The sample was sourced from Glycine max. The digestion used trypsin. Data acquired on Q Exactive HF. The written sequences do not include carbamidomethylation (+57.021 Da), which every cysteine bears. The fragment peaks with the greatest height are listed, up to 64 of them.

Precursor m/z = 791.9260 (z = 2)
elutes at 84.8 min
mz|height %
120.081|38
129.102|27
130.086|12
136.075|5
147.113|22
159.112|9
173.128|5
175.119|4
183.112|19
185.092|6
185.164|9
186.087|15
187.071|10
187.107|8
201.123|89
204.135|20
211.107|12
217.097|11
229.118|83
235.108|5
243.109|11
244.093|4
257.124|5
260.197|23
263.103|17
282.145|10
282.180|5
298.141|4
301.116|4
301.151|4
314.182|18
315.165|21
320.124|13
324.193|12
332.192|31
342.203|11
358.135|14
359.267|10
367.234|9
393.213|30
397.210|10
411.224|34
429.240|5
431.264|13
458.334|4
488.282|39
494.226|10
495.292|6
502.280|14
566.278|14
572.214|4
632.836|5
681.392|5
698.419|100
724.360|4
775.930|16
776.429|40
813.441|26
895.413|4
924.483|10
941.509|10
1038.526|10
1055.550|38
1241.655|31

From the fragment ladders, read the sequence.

Charge 2+ and m/z 791.9260 put the neutral mass of the precursor at 1581.837 Da.

y ions read from the C-terminal end; the starting point is water plus a proton (19.018):
y1 147.113: +128.095 = K
y2 204.135: +57.022 = G
y3 332.192: +128.057 = Q
y4 431.264: +99.072 = V
y5 488.282: +57.018 = G
y7 698.419: +210.137 = tentatively L/I + P, order unknown
y8 813.441: +115.022 = D
y9 941.509: +128.068 = Q
y10 1055.550: +114.041 = N
y12 1241.655: +186.105 = tentatively S + V, order unknown
Beyond the last y ion, up to the whole peptide (MH+): 341.19 = residues left unassigned

Beginning at a proton (1.007), read the b ions from the N-terminus:
b2 229.118: +228.111 = tentatively D + L/I, or E + V, or M + P, order unknown
b3 342.203: +113.085 = L/I
b4 429.240: +87.037 = S

Between the cleavages of b 429.240 and y 1055.550, by the precursor mass: 99.06 = V

Partial sequence: <gap 228.111>LSVNQD<gap 210.137>GVQGK. I and L are not distinguished.

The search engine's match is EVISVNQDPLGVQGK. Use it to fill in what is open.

The gap of 228.111 is EV, calculated 228.111.
The gap of 210.137 is PL, calculated 210.137.
Peptide mass: 1581.836 Da (calculated).

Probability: 0.99
Ions assigned: 129.102 -> y1-H2O, 130.086 -> y1-NH3, 147.113 -> y1, 186.087 -> QG internal, 187.107 -> y2-NH3, 201.123 -> a2, 204.135 -> y2, 211.107 -> b2-H2O, 229.118 -> b2, 243.109 -> NQ internal, 244.093 -> QD internal, 301.151 -> SVN internal, 314.182 -> y3-H2O, 315.165 -> y3-NH3, 324.193 -> b3-H2O, 332.192 -> y3, 342.203 -> b3, 358.135 -> NQD internal, 367.234 -> PLGV internal, 411.224 -> b4-H2O, 429.240 -> b4, 431.264 -> y4, 488.282 -> y5, 495.292 -> PLGVQ internal, 681.392 -> y7-NH3, 698.419 -> y7, 813.441 -> y8, 924.483 -> y9-NH3, 941.509 -> y9, 1038.526 -> y10-NH3, 1055.550 -> y10, 1241.655 -> y12